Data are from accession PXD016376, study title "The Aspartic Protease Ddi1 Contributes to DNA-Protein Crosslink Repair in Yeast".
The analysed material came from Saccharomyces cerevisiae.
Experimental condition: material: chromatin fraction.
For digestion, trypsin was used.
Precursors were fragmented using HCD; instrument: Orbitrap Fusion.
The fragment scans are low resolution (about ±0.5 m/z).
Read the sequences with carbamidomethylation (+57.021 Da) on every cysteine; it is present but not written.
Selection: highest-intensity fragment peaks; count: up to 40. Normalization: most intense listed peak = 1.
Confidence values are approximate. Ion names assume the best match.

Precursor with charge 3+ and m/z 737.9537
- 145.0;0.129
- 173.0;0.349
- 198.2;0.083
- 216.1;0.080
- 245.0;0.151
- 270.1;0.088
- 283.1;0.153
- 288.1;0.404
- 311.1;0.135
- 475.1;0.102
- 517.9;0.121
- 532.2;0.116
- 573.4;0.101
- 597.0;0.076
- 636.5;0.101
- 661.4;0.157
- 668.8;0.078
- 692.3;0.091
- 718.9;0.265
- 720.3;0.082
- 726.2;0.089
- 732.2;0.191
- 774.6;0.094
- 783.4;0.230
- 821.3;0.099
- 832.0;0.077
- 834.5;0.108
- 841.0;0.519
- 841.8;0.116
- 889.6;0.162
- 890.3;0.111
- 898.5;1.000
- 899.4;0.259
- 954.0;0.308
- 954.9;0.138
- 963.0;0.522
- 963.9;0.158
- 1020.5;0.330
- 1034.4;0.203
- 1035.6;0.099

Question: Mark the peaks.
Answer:
  692.3 y5
  821.3 y6
  597.0 y9++
  661.4 y10++
  718.9 y11++
  783.4 y12++
  841.0 y13++
  898.5 y14++
  963.0 y15++
  1020.5 y16++
  173.0 b2
  288.1 b3
  532.2 b5
  832.0 y13-H2O++
  954.0 y15-H2O++
  270.1 b3-H2O
  145.0 a2
  889.6 y14-H2O++ or b15++
  732.2 precursor-H2O+++

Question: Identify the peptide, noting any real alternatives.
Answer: DGDEDDEDEENKEEEMRK
Assignment confidence: secure